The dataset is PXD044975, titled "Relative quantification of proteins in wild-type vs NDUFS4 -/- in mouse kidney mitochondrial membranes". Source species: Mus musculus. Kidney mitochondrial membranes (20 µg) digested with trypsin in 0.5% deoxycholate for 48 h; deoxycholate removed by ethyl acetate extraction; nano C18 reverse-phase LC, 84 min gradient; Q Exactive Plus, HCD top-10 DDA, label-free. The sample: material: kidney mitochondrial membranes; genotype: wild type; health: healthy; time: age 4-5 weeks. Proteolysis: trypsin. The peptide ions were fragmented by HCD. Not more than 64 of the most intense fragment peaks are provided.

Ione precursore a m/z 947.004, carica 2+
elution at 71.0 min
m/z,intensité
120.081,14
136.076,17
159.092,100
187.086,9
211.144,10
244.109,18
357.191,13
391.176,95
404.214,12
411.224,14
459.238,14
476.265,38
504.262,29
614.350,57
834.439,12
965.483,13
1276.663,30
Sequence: FGWIIPTLMGYPLAEGK
Match confidence: highly likely
Formula: C92H137N19O22S; Monoisotopic mass: 1891.9906 Da; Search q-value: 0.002; Organism: Mus musculus; Precursor neutral mass: 1891.993 Da
Peak assignments:
159.092: imm(W)
391.176: b3
614.350: y6
476.265: a4
1276.663: y12
504.262: b4
244.109: internal GW
136.076: imm(Y)
120.081: imm(F)
411.224: internal PLAE
357.191: internal GWI
965.483: y9
834.439: y8
404.214: y4
211.144: internal IP
187.086: b2-H2O